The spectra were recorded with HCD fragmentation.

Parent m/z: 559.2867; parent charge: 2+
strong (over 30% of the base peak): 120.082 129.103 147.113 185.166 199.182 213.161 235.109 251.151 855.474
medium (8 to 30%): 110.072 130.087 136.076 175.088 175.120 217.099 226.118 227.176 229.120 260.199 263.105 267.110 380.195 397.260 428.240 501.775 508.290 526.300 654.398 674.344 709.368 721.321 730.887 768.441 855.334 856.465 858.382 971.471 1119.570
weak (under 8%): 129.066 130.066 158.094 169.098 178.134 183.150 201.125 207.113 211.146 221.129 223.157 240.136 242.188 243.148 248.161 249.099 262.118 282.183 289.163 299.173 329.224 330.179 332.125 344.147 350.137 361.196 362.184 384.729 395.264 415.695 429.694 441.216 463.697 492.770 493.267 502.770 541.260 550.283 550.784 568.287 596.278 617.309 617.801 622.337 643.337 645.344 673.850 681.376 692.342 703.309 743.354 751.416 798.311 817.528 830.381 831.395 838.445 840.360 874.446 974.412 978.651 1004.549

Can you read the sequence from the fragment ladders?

Precursor: m/z 559.2867; charge: 2+; neutral mass: 1116.559 Da.

The y series goes from the C-terminus, and its starting value is water plus a proton (19.018):
y1 147.113: +128.095 = K
y2 260.199: +113.086 = L/I
y3 397.260: +137.061 = H
y4 526.300: +129.040 = E
y5 654.398: +128.098 = K
y6 768.441: +114.043 = N
y7 855.474: +87.033 = S
Step from the final y ion to the whole peptide (MH+): 262.09 = a gap (could be D + F, or M + M, in either order)

b-ion series, N-terminus onward, starting at 1.007 (a proton):
b2 263.105: +262.098 = a gap (could be D + F, or M + M, in either order)
b3 350.137: +87.032 = S
b ion 721.321: +371.184 = a stretch of undetermined residues
b ion 858.382: +137.061 = H
b ion 971.471: +113.089 = L/I
MH+ minus water minus the last b ion: 128.08 = K

What the steps support is (262.098 Da)SNKEHLK; they leave the rest open. L stands for leucine or isoleucine, which have the same mass.

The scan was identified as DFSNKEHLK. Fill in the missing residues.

Gap 262.098 -> DF (262.095)
Peptide mass: 1116.556 Da (calculated).

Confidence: 99%
Fragment matches:
y(1) +K	147.113
y(2) +L	260.199
y(3) +H	397.260
y(4) +E	526.300
y(5) +K	654.398
y(6) +N	768.441
y(6) 2+	384.729
y(7) +S	855.474
y(7) 2+	428.240
y(8) 2+ +F	501.775
b(2) +DF	263.105
b(3) +S	350.137
b(6) +NKE	721.321
b(7) +H	858.382
b(7) 2+	429.694
b(8) +L	971.471
y(1)-H2O	129.103
y(1)-NH3	130.087
y(2)-H2O	242.188
y(4)-H2O	508.290
y(6)-NH3	751.416
y(7)-NH3	838.445
y(8)-H2O 2+	492.770
y(8)-NH3 2+	493.267
b(3)-H2O	332.125
b(6)-H2O	703.309
a(2)	235.109
a(7)	830.381
parent-H2O 2+	550.283
int(HL-CO)	223.157
int(NK)	243.148
int(EH-H2O)	249.099
int(HL)	251.151
int(EH)	267.110
int(SNK)	330.179
int(EHL-H2O)	362.184
int(EHL)	380.195
Imm-H	110.072
Imm-F	120.082